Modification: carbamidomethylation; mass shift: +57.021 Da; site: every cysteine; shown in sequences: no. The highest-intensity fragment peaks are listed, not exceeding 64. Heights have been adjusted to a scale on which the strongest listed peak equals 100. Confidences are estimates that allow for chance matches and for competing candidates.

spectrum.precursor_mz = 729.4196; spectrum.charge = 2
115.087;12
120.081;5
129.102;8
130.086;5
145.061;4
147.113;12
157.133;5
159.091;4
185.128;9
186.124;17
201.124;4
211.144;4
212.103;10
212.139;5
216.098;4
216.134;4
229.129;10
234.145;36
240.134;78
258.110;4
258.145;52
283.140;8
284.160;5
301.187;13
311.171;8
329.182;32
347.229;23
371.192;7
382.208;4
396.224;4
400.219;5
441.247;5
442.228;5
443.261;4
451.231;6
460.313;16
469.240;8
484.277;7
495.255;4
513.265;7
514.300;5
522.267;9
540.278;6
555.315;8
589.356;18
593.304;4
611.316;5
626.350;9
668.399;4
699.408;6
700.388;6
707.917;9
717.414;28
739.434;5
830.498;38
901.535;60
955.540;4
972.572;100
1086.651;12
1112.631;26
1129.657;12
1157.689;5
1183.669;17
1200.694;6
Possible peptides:
#1 GSLAR[Deamidated]AALQELLSK, probability 0.99
Modifications: citrullination on R5 | Formula: C63H112N18O21 | Theoretical neutral mass: 1456.8249 Da | Error: -0.2 ppm | Explained intensity: 79% | Bond coverage: 12 of 13 | Protein match: Small ribosomal subunit protein eS25 (RPS25, P62851) | Species: Homo sapiens | Measured neutral mass: 1456.825 Da | Stretches of unproven order: G1-S2
Ion assignments:
972.572 y9
240.134 b3-H2O
901.535 y8
258.145 b3
830.498 y7
234.145 y2
329.182 b4
717.414 y6
1112.631 y10-NH3
347.229 y3
589.356 y5
1183.669 y11-NH3
460.313 y4
301.187 a4
147.113 y1
1129.657 y10
229.129 int AR[Deamidated]
185.128 int LA
129.102 y1-H2O
469.240 b5-NH3
311.171 b4-H2O
371.192 int LQE
484.277 int LQEL
540.278 b6-NH3
1200.694 y11
700.388 y6-NH3
699.408 y6-H2O
611.316 b7-NH3
442.228 int ALQE
130.086 y1-NH3
157.133 int LA-CO
216.134 y2-H2O
258.110 int QE
201.124 int SL
145.061 b2
955.540 y9-NH3

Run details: The sample material stems from Homo sapiens. Sample conditions: material: saliva; clinical group: healthy; fraction: 5. The proteins had been digested by trypsin. The method of fragmentation was HCD.